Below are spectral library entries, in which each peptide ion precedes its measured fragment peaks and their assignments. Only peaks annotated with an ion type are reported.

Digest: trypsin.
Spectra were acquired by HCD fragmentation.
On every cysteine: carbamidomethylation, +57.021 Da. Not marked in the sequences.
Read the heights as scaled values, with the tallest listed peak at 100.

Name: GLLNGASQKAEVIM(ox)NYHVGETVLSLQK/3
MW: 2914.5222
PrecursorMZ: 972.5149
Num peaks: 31
101.071 15 imm Q
110.072 44 imm H
129.102 48 y1-H2O
130.087 27 y1-NH3
136.076 22 imm Y
143.118 29 a2
147.113 55 y1
171.113 40 b2
173.129 15 int(TV-CO)
201.124 16 int(TV)
228.135 28 int(LN)
242.150 13 int(LQ)
257.161 37 y2-H2O
258.145 64 y2-NH3
275.172 35 y2
284.197 21 b3
300.155 14 int(AEV)
388.256 33 y3
475.287 49 y4
509.273 19 b6-NH3
588.371 28 y5
605.842 8 y11++
788.486 8 y7
940.516 19 b10
951.181 8 precursor-CH4SO+++
974.552 100 y9
1069.563 17 b11
1073.623 49 y10
1156.078 16 b22-NH3++
1168.627 25 b12
1210.677 41 y11
Confidence: 99%

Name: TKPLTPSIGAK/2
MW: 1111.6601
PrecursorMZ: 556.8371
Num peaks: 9
129.103 100 y1-H2O
147.113 5 y1
201.124 15 y2-NH3
230.151 16 b2
312.193 5 int(PLT)
572.341 36 y6
673.387 30 y7
786.475 9 y8
883.526 67 y9
Confidence: 99%

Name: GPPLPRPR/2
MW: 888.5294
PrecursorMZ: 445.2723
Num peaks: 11
127.087 100 a2
155.082 56 b2
175.119 27 y1
252.134 36 b3
272.172 11 y2
416.761 15 y7++
508.300 27 y4-NH3
525.326 42 y4
638.409 14 y5
718.436 59 y6-NH3
735.462 85 y6
Confidence: 99%